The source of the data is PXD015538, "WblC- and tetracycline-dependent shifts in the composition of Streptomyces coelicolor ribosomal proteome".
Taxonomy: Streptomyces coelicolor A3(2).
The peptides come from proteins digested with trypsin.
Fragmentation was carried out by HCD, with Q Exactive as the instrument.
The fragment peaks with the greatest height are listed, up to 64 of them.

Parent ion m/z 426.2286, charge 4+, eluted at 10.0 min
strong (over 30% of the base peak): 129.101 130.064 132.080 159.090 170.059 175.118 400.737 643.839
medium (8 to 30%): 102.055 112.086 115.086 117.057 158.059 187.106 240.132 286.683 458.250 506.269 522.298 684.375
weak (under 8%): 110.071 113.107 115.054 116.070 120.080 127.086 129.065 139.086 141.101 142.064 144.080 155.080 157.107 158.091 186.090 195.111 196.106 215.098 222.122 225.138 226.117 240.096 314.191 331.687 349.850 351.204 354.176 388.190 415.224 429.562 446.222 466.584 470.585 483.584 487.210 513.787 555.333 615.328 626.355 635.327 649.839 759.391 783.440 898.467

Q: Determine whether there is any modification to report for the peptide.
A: No modifications to list.

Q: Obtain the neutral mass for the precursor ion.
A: From (m/z − 1.00728) × 4 we get 1700.885 Da.

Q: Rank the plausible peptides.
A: {"WTKGGEKDVEQIRR": "99%"}

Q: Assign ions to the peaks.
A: 102.06: immonium E, 112.09: immonium R-NH3, 157.11: y1-H2O, 158.09: y1-NH3, 159.09: immonium W, 175.12: y1, 286.68: y4++, 314.19: y2-NH3, 351.20: y5++, 400.74: y6++, 429.56: y11+++, 458.25: y7++, 513.79: y8-NH3++, 522.30: y8++, 555.33: y4-NH3, 615.33: y10++, 635.33: y11-NH3++, 643.84: y11++, 684.38: y5-NH3, 783.44: y6-NH3, 898.47: y7-NH3

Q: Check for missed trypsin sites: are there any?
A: 3 missed, following K3, K7 and R13.